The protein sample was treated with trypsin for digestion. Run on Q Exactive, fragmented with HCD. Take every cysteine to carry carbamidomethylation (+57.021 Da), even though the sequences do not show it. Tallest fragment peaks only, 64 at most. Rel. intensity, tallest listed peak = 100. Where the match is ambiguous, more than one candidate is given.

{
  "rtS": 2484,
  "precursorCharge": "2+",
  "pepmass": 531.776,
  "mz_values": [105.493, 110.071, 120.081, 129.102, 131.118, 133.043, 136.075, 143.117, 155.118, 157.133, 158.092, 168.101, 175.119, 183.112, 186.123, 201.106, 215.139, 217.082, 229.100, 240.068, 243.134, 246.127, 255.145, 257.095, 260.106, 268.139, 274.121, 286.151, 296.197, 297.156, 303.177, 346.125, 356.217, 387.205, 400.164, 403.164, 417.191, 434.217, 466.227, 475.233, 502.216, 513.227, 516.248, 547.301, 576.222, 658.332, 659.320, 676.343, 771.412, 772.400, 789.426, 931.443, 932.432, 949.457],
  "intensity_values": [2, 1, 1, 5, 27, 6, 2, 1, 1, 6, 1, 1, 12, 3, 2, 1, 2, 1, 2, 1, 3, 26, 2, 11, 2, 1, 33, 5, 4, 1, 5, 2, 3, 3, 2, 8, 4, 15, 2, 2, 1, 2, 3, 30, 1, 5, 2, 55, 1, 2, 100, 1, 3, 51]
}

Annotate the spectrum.
175.12	y1 +R
303.18	y2 +Q
434.22	y3 +M
547.30	y4 +I
676.34	y5 +E
789.43	y6 +L
949.46	y7 +C
475.23	y7 2+
274.12	b2 +IC
387.21	b3 +L
516.25	b4 +E
158.09	y1-NH3
286.15	y2-NH3
417.19	y3-NH3
658.33	y5-H2O
659.32	y5-NH3
771.41	y6-H2O
772.40	y6-NH3
931.44	y7-H2O
932.43	y7-NH3
466.23	y7-H2O 2+
246.13	a2
215.14	int LE-CO
243.13	int LE
260.11	int MQ
356.22	int LEI
403.16	int CLE
133.04	immonium C(cam)

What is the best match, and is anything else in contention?
ICLEIMQR, very high

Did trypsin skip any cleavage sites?
No site was missed.

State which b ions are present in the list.
b2, b3 and b4.

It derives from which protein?
Vigilin (HDLBP, Q00341), residues 103 to 110.